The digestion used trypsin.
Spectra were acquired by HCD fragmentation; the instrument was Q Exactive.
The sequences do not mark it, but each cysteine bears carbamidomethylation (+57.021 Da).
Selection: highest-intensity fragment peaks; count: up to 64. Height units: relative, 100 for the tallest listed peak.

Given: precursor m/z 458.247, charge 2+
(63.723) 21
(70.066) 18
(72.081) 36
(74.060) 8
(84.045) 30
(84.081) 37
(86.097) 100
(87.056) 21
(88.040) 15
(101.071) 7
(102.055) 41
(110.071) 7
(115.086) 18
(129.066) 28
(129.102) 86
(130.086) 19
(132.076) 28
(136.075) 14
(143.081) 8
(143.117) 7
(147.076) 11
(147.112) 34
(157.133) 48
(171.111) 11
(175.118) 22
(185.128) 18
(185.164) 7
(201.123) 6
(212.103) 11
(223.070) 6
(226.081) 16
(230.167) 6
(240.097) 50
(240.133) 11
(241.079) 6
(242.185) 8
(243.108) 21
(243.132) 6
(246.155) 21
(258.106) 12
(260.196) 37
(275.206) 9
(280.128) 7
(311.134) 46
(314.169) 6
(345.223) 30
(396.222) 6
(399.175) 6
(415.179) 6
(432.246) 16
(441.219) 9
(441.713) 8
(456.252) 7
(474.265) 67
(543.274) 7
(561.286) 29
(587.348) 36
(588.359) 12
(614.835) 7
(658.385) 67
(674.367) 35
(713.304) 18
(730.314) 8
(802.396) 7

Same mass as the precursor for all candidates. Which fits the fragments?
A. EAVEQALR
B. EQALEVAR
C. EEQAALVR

EQALEVAR, labeled B.

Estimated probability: 0.99
Marked peaks:
- 175.12: y1+
- 246.16: y2+
- 345.22: y3+
- 474.27: y4+
- 587.35: y5+
- 658.39: y6+
- 258.11: b2+
- 456.25: y4-H2O+
- 240.10: b2-H2O+
- 241.08: b2-NH3+
- 311.13: b3-H2O+
- 102.06: a1+
- 314.17: ALE internal
- 72.08: imm. V
- 84.05: imm. E-H2O
- 86.10: imm. L/I
- 101.07: imm. Q